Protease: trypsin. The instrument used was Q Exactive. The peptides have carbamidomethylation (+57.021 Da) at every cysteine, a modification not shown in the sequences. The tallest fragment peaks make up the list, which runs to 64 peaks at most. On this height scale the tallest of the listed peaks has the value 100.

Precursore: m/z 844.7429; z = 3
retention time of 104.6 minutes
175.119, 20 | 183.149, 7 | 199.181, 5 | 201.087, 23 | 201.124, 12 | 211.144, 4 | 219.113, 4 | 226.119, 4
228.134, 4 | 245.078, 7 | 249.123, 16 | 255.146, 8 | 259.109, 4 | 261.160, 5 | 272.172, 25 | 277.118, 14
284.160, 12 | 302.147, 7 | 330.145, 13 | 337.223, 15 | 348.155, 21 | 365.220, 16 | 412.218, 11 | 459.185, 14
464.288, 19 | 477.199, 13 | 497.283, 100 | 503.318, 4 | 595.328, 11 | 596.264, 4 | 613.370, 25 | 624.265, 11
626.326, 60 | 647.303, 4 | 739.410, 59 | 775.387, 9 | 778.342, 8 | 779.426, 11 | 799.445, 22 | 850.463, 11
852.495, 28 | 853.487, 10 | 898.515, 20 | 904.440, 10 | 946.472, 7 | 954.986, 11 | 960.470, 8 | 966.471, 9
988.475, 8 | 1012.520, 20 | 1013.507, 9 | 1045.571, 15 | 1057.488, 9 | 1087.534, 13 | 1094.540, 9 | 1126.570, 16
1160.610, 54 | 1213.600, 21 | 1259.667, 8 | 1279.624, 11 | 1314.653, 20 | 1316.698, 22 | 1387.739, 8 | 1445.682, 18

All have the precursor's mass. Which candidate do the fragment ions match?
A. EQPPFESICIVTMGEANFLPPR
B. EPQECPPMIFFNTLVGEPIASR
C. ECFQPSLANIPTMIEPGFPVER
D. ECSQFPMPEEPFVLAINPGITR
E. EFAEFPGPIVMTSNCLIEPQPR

Answer: E, EFAEFPGPIVMTSNCLIEPQPR. Matching b and y ions: 2 for A, 1 for B, 1 for C, 1 for D and 19 for E.

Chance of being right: 99%
Interpreted peaks:
497.283	y4
626.326	y5
739.410	y6
852.495	y7
272.172	y2
201.087	internal AE
348.155	b3
1213.600	y10
1314.653	y11
175.119	y1
1012.520	y8
464.288	internal PGPIV
1445.682	y12
1126.570	y9
249.123	a2
365.220	internal PGPI
459.185	b4-H2O
277.118	b2
477.199	b4
330.145	b3-H2O
1087.534	b10
954.986	y17++
595.328	internal PGPIVM
624.265	b5
255.146	y2-NH3
988.475	b9
778.342	b7
183.149	internal PI-CO
946.472	y17-NH3++
226.119	internal PQ
259.109	b2-H2O
211.144	internal PI
219.113	internal FA